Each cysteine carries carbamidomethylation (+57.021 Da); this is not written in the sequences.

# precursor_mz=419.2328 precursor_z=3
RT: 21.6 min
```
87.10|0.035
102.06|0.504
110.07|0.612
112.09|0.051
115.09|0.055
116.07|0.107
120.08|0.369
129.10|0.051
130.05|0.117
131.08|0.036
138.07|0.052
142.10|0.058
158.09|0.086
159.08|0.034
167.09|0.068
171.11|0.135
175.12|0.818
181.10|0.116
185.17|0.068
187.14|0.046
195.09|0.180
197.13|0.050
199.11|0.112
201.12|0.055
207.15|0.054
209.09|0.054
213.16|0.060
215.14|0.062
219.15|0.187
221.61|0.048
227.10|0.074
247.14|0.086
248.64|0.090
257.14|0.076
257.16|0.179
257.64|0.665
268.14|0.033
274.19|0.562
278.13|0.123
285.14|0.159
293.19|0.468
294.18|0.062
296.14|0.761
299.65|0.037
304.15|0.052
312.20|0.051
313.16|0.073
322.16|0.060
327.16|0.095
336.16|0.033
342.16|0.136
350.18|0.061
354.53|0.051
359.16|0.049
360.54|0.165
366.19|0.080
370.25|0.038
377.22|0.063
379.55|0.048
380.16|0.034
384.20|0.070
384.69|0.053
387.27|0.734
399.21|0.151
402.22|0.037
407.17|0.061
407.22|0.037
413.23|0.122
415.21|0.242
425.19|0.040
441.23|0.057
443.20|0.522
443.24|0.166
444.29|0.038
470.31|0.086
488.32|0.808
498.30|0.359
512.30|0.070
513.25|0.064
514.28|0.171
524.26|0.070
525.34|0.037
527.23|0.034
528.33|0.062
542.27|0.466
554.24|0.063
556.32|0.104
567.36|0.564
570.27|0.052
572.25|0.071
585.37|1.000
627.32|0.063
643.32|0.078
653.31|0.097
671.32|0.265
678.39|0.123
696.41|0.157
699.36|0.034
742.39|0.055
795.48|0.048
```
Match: TGHFVEPTIVR [0.99]
Modified residues: none | Formula: C57H90N16O16 | Calculated monoisotopic mass: 1254.6721 Da | Share of listed intensity explained: 76% | Backbone bonds with an ion: 9 of 10 | Observed mass: 1254.677 Da | Stretches of unproven order: T1-G2
Interpreted peaks: imm E = 102.06, imm H = 110.07, imm R-NH3 = 112.09, imm F = 120.08, a2 = 131.08, y1-NH3 = 158.09, b2 = 159.08, int GH-CO = 167.09, int PT-CO = 171.11, y1 = 175.12, int PT-H2O = 181.10, int IV-CO = 185.17, int TI-CO = 187.14, int GH = 195.09, int TI-H2O = 197.13, int PT = 199.11, int EP-H2O = 209.09, int IV = 213.16, int TI = 215.14, int FV-CO = 219.15, int EP = 227.10, int FV = 247.14, int HF-CO = 257.14, y2-NH3 = 257.16, a3 = 268.14, y2 = 274.19, b3-H2O = 278.13, int HF = 285.14, y5++ = 293.19, b3 = 296.14, b6-H2O++ = 327.16, b6++ = 336.16, int GHF = 342.16, y3-NH3 = 370.25, int HFV = 384.20, b7++ = 384.69, y3 = 387.27, parent-H2O+++ = 413.23, a4 = 415.21, b4-H2O = 425.19, int GHFV = 441.23, b4 = 443.20, y4-H2O = 470.31, y4 = 488.32, int HFVE = 513.25, a5 = 514.28, b5-H2O = 524.26, b5 = 542.27, y5-H2O = 567.36, y5 = 585.37, a6 = 643.32, b6-H2O = 653.31, b6 = 671.32, y6-H2O = 696.41, y7-H2O = 795.48

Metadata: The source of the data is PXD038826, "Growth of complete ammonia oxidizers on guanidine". In terms of species, the sample is from Candidatus Nitrospira inopinata. Proteolysis was carried out with trypsin. Run on Q Exactive HF, fragmented with HCD.